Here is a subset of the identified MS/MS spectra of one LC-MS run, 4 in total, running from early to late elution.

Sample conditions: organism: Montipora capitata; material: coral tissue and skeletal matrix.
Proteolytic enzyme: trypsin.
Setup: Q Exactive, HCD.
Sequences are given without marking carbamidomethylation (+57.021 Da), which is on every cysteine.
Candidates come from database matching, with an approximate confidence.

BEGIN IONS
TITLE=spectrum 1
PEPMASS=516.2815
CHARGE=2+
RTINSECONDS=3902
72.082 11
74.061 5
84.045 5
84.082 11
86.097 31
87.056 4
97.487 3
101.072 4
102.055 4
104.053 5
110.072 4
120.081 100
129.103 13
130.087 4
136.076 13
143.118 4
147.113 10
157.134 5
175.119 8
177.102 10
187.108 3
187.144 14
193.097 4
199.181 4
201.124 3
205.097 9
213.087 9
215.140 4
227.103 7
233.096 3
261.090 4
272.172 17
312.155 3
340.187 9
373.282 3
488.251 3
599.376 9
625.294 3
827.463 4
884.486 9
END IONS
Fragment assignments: y1 +K 147.11 | y3 +LL 373.28 | y5 +PE 599.38 | y8 +GGN 827.46 | y9 +G 884.49 | b2 +FG 205.10 | y1-H2O 129.10 | y1-NH3 130.09 | a2 177.10 | int(PE) 227.10 | int(PEL) 340.19 | immonium E-H2O 84.05 | immonium K-NH3 84.08 | immonium L/I 86.10 | immonium N 87.06 | immonium E 102.06 | immonium F 120.08
First choice: FGGGNPELLK
Confidence: 99%
Alternative assignments: none

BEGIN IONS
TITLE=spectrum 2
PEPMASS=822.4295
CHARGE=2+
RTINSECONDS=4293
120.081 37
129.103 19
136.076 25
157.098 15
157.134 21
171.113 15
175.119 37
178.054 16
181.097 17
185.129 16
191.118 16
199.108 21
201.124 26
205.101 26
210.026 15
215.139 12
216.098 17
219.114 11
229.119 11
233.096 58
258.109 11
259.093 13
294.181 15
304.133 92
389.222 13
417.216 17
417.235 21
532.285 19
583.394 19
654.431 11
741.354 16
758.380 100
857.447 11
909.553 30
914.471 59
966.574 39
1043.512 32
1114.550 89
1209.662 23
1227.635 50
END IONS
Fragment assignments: y1 +R 175.12 | y4 +QQT 532.29 | y6 +PE 758.38 | y7 +V 857.45 | y8 +G 914.47 | y9 +E 1043.51 | y10 +A 1114.55 | y11 +I 1227.64 | b2 +TM 233.10 | b3 +A 304.13 | b4 +I 417.22 | y6-NH3 741.35 | a2 205.10 | a4 389.22 | int(GV-CO) 129.10 | int(GV) 157.10 | int(AI-CO) 157.13 | int(AI) 185.13 | int(EQ) 258.11
First choice: TMAIIAEGVPEQQTR
Confidence: 99%
Alternative assignments: none

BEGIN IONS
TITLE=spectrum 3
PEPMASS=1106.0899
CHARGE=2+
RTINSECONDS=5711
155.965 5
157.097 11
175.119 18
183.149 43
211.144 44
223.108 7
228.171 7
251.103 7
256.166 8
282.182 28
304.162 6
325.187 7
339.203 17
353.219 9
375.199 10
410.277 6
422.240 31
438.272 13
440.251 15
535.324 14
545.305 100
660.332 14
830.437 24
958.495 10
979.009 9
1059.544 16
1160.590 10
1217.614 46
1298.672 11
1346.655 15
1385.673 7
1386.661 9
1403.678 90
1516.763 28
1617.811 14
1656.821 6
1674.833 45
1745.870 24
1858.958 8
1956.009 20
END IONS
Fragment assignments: y1 +R 175.12 | y2 +E 304.16 | y3 +A 375.20 | y5 +GL 545.31 | y6 +D 660.33 | y8 +GL 830.44 | y9 +Q 958.50 | y10 +T 1059.54 | y11 +T 1160.59 | y12 +G 1217.61 | y13 +E 1346.66 | y14 +G 1403.68 | y15 +I 1516.76 | y16 +T 1617.81 | y17 +G 1674.83 | y18 +A 1745.87 | y19 +L 1858.96 | y20 +P 1956.01 | b2 +GV 157.10 | b3 +V 256.17 | b4 +P 353.22 | y14-H2O 1385.67 | y14-NH3 1386.66 | y17-H2O 1656.82 | a3 228.17 | int(PL-CO) 183.15 | int(PL) 211.14 | int(PLA) 282.18 | int(PLAG) 339.20 | int(PLAGT) 440.25
First choice: GVVPLAGTIGEGTTQGLDGLAER
Confidence: 99%
Alternative assignments: none

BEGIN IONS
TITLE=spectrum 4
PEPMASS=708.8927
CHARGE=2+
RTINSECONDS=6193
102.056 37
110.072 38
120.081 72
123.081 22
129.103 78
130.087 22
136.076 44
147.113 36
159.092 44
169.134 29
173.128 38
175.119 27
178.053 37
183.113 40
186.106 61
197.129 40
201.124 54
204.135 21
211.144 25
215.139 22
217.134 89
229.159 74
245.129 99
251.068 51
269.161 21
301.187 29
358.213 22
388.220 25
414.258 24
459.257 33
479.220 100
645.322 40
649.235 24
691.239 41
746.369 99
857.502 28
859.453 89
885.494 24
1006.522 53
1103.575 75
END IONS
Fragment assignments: y1 +K 147.11 | y3 +GP 301.19 | y4 +S 388.22 | y5 +A 459.26 | y7 +AD 645.32 | y8 +T 746.37 | y9 +I 859.45 | y10 +F 1006.52 | y11 +P 1103.58 | b2 +IS 201.12 | y1-H2O 129.10 | y1-NH3 130.09 | b2-H2O 183.11 | a2 173.13 | int(LPF) 358.21 | immonium F 120.08
First choice: ISLPFITADASGPK
Confidence: 99%
Alternative assignments: none